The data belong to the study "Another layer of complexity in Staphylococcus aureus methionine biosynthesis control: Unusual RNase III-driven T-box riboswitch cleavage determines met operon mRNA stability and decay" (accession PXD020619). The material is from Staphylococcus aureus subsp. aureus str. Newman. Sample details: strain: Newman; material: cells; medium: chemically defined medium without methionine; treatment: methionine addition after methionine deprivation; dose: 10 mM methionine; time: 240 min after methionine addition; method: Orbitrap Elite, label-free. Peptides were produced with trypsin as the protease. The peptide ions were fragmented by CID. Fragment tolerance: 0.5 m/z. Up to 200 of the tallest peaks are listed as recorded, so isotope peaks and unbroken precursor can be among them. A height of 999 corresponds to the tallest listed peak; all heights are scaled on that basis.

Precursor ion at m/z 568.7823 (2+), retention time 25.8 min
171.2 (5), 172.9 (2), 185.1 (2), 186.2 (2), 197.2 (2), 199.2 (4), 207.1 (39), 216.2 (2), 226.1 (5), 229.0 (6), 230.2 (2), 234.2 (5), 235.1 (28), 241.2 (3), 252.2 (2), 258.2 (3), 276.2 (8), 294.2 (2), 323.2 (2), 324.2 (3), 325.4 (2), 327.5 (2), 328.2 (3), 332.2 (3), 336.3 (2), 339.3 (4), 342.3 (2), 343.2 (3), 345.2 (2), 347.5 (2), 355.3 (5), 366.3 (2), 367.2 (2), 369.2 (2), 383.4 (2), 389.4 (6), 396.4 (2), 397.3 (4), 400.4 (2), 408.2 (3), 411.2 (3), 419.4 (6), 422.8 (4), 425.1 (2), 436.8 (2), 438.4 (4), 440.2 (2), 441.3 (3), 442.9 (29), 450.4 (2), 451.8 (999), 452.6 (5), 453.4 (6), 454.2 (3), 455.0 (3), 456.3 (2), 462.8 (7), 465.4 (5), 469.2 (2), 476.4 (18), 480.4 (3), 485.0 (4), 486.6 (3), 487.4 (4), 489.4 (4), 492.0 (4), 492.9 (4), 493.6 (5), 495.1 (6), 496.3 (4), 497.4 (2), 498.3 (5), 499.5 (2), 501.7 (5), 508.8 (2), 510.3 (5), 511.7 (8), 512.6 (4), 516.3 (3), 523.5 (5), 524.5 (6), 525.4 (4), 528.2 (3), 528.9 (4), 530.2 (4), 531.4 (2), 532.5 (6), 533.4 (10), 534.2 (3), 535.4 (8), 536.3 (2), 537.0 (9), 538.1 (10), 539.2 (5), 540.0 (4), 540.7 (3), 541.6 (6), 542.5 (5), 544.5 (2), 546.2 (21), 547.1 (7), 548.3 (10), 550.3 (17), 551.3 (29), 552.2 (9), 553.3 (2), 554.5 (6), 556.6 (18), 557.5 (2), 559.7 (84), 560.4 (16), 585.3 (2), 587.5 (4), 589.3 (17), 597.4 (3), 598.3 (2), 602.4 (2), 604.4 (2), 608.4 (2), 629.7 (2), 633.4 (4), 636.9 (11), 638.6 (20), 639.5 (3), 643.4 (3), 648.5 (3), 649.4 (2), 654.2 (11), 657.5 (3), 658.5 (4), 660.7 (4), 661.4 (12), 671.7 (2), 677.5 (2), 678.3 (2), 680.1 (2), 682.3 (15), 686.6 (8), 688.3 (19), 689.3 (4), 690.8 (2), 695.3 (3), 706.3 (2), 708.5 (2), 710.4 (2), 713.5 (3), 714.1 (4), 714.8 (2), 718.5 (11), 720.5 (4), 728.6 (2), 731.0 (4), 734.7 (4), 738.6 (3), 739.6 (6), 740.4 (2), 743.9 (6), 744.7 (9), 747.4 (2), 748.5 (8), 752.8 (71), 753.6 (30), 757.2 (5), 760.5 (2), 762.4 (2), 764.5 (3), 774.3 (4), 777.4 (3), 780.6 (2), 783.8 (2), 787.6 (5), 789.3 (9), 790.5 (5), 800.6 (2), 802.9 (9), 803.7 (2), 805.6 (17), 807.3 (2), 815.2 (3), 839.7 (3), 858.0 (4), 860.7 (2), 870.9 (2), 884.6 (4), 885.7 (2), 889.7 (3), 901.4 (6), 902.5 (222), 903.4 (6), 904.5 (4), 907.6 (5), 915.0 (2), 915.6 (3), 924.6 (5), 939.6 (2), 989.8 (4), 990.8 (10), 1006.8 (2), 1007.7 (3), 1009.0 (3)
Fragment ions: 902.5 (y9) | 451.8 (y9++) | 235.1 (b2 +AY) | 442.9 (y9-H2O++) | 207.1 (a2) | 559.7 (p-H2O++) | 903.4 (y9 isotope)
Putative peptide: AYPSELSGGQK (confident, 99%)
PTMs: none; Error: -0.8 ppm; Matched intensity: 58%; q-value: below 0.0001; From protein: Methionine import ATP-binding protein MetN 2 (metN2, Q99VG8); Residues: 136-146; Taxon: Staphylococcus aureus; Precursor neutral mass: 1135.550 Da